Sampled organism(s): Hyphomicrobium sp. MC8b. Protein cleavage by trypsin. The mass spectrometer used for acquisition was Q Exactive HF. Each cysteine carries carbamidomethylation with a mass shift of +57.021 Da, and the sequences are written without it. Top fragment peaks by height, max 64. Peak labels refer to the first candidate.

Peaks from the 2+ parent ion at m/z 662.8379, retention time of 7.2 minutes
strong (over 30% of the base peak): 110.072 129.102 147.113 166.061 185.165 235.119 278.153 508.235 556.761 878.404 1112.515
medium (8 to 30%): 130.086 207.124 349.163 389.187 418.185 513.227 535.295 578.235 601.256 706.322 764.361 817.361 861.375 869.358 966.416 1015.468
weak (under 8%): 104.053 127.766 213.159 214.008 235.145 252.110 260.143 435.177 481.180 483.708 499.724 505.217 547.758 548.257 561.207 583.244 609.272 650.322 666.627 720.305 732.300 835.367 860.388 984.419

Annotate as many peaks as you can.
235.119 is int. PH, 185.165 is a2, 508.235 is y8^2, 878.404 is y7, 129.102 is y1-H2O, 278.153 is y2, 556.761 is y9^2, 147.113 is y1, 1112.515 is y9, 110.072 is immonium H, 207.124 is int. PH-CO, 535.295 is y4, 1015.468 is y8, 578.235 is int. PHNND, 130.086 is y1-NH3, 764.361 is y6, 861.375 is y7-NH3, 389.187 is y3-H2O, 349.163 is int. PHN, 706.322 is int. PHNNDK, 213.159 is b2, 499.724 is y8-NH3^2, 548.257 is y9-H2O^2 13C, 547.758 is y9-H2O^2, 481.180 is int. HNND, 252.110 is int. HN, 860.388 is y7-H2O, 104.053 is immonium M, 260.143 is y2-H2O, 650.322 is y5

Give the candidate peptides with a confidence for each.
VIPHNNDKEMK
ID confidence: very high
Other candidates: none

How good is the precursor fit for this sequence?
Error +0.5 ppm vs. calculated m/z 662.8375.

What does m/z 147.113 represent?
m/z 147.113 is assigned as y1, that is, the last residue (K), charge 1+.

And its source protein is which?
Beta sliding clamp (SAMN04488557_0021, A0A1I7MTF9, Hyphomicrobium facile), residues 253 to 263; number of other genes with the same peptide: 1.